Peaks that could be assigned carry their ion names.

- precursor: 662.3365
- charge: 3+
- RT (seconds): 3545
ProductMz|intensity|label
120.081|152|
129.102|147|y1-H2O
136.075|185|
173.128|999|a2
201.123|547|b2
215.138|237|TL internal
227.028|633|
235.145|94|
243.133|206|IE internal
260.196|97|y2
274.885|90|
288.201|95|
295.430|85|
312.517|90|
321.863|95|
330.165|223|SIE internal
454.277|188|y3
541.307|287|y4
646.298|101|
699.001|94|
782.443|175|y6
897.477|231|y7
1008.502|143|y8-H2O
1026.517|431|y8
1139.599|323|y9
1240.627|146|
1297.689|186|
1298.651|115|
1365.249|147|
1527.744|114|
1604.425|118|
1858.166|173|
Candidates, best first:
#1 ISIEMNGTLEDQLSH[+57.0215]LK | 90%
Modified residues: carbamidomethylation on H15
Theoretical neutral mass: 1983.9935 Da
Precursor mass error: -3.0 ppm
Share of listed intensity explained: 61%
Bonds covered: 8 of 16
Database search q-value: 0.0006
Protein match: Alpha-actinin-4 (ACTN4, O43707)
Organism: Homo sapiens
Neutral mass: 1983.988 Da
Order taken from the database: I1-S2, I3-T8, Q12-L13, L16-K17

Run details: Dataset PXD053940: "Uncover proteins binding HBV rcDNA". The sample under study is from Homo sapiens. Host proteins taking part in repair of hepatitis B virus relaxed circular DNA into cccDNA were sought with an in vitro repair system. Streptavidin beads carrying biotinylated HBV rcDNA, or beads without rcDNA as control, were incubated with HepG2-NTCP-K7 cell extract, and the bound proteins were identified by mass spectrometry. Sample conditions: strain: HepG2-NTCP-K7; material: cell extract; time: 5 min; extract: streptavidin bead pull-down, urea elution. Proteins were digested with trypsin. Recorded with HCD fragmentation (instrument: Orbitrap Exploris 480).